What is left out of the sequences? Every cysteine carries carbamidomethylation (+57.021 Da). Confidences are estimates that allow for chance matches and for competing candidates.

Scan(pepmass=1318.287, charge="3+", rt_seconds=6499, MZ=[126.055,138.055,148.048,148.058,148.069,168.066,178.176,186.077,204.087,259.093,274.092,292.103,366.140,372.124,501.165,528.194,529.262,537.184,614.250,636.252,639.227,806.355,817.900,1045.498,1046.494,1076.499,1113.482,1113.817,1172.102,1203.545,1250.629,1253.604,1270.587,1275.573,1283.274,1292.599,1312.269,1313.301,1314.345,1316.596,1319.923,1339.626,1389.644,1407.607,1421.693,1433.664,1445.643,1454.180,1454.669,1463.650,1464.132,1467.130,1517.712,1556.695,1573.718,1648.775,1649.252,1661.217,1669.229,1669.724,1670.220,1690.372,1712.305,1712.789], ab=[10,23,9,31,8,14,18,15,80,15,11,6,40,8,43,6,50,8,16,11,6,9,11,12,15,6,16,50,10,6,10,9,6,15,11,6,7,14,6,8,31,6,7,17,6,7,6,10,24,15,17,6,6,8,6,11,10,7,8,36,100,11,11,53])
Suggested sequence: KDPEERPTFEYLQ(+0.98)GFLEDYFTATEPQYQPGENL
Estimated confidence: weak
Runners-up: KDPEERPTFEYLQGFLEDYFTATEPQYQPGENL isolated at M+1 (very weak)
Either deamidation, or the instrument picked a heavier isotope.
Measured neutral mass: 3951.839 Da
Peak labels (top candidate): 529.262 is y5; 1045.498 is y9; 1275.573 is y11 +TE; 817.900 is b13++; 1339.626 is b22++; 1454.669 is b24++ +TE; 1648.775 is b27++ +PQY; 1712.789 is b28++ +Q; 1445.643 is b24-H2O++; 1312.269 is p-H2O+++; 1046.494 is y9 M+1

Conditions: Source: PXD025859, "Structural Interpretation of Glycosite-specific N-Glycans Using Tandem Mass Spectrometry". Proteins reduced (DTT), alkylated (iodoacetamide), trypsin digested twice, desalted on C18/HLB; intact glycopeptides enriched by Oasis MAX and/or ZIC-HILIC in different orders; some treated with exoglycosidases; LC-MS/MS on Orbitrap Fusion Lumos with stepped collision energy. Recorded for this sample: organism: Mus musculus; material: brain; treatment: untreated; extract: MAX glycopeptide enrichment. The proteins had been digested by trypsin. The fragmentation method was HCD, and the measurements were made on Orbitrap Fusion Lumos.